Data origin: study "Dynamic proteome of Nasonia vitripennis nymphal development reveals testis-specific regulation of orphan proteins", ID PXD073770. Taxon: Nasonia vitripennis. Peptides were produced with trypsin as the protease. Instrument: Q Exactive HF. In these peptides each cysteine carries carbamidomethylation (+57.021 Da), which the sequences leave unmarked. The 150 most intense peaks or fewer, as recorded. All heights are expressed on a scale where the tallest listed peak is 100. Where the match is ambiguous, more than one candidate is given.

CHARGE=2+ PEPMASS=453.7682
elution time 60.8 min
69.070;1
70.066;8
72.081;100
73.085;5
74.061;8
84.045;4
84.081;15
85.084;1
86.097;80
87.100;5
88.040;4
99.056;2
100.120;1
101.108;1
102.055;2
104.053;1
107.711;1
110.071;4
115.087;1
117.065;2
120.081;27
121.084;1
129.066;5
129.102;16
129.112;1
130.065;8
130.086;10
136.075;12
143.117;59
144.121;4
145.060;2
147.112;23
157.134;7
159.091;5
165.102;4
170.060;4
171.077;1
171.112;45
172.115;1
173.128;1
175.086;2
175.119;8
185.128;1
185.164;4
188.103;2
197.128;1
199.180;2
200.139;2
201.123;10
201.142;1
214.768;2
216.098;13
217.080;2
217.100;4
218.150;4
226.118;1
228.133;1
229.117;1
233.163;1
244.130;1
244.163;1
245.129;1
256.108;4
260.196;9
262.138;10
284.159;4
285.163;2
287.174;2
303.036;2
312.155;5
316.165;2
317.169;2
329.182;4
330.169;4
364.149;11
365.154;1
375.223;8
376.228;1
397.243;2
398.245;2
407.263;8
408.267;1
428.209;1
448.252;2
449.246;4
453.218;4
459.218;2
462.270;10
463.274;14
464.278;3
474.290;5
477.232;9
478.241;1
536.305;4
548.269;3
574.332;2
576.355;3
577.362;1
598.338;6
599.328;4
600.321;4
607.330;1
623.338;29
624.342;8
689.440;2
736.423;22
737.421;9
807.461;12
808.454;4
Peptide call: VAISEFIK (confident, 99%)
Chemical formula: C43H71N9O12
Precursor mass error: -0.4 ppm
Matched intensity: 68%
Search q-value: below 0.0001
Residues whose order the peaks leave open: none
Peak assignments: 72.08 is imm. V; 73.09 is imm. V 13C; 84.05 is imm. E-H2O; 84.08 is imm. K-NH3; 85.08 is imm. K-NH3 13C; 86.10 is imm. L/I; 87.10 is imm. L/I 13C; 101.11 is imm. K; 102.06 is imm. E; 120.08 is imm. F; 121.08 is imm. F 13C; 129.10 is y1-H2O; 130.09 is y1-NH3; 143.12 is a2; 144.12 is a2 13C; 147.11 is y1; 157.13 is AI-CO internal; 171.11 is b2; 172.12 is b2 13C; 173.13 is IS-CO internal; 185.13 is AI internal; 201.12 is IS internal; 217.08 is SE internal; 260.20 is y2; 364.15 is SEF internal; 365.15 is SEF internal 13C; 407.26 is y3; 408.27 is y3 13C; 477.23 is ISEF internal; 536.31 is y4; 623.34 is y5; 624.34 is y5 13C; 736.42 is y6; 737.42 is y6 13C; 807.46 is y7